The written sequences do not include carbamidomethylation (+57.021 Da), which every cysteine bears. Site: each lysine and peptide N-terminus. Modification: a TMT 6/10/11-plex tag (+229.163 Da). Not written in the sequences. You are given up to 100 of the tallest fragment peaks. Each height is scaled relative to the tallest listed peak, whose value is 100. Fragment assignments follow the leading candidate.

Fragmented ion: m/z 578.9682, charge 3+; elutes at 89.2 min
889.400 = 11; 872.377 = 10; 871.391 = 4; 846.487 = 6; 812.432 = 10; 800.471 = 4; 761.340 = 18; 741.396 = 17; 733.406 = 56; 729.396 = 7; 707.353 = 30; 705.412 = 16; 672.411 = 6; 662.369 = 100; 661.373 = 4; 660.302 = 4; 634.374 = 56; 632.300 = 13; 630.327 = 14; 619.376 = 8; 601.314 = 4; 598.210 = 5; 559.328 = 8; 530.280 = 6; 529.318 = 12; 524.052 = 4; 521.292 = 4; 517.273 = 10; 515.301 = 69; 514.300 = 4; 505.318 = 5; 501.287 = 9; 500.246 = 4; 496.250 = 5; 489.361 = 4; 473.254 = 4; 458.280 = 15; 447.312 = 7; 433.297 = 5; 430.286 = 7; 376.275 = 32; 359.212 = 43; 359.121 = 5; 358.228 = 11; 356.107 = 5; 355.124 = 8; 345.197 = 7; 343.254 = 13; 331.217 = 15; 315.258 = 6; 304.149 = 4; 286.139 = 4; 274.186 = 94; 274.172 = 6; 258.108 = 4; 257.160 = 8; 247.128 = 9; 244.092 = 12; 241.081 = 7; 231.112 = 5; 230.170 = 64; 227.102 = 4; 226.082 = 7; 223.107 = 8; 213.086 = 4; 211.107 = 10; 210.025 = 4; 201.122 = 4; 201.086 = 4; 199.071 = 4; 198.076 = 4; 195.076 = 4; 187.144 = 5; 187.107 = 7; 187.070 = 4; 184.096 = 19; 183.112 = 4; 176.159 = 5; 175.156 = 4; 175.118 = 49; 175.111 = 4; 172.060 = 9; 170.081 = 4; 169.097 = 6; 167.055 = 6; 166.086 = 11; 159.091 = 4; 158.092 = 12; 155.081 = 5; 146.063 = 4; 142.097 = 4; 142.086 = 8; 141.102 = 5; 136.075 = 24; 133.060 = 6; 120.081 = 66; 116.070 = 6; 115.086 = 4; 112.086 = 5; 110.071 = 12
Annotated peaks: {"b4": 662.369, "y2": 274.186, "b3": 515.301, "imm. F": 120.081, "cleaved tag": 230.170, "b5": 733.406, "a4": 634.374, "y1": 175.118, "b1": 359.212, "y6": 761.340, "a5": 705.412, "b2": 458.280, "a1": 331.217, "y5": 632.300, "DQ internal": 244.092, "y1-17": 158.092, "y7": 889.400, "y4": 517.273, "y7-17": 872.377, "y2-17": 257.160, "a2": 430.286, "b6": 846.487, "DQD internal": 359.121, "imm. R-17": 112.086, "QE internal": 258.108, "y7-18": 871.391, "y4-17": 500.246}
Top hit: EVGFALQEDQDVR
Match probability: 0.99
Lower-ranked matches: none found
Mods: only the fixed ones
Chemical formula: C72[13C]4H120N19[15N]O26
Precursor mass error: +2.3 ppm
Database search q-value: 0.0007
Protein match: Dedicator of cytokinesis protein 10 (DOCK10, Q96BY6)
Organism: Homo sapiens
Observed mass: 1733.883 Da
Order taken from the database: Q10-D11

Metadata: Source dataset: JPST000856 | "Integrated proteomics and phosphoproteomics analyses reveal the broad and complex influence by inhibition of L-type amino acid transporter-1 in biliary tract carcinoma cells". Organism(s): Homo sapiens. Conditions of this sample: strain: KKU-100; material: biliary tract cancer cells; extract: whole proteome. Digestion was done with trypsin. The data come from Q Exactive.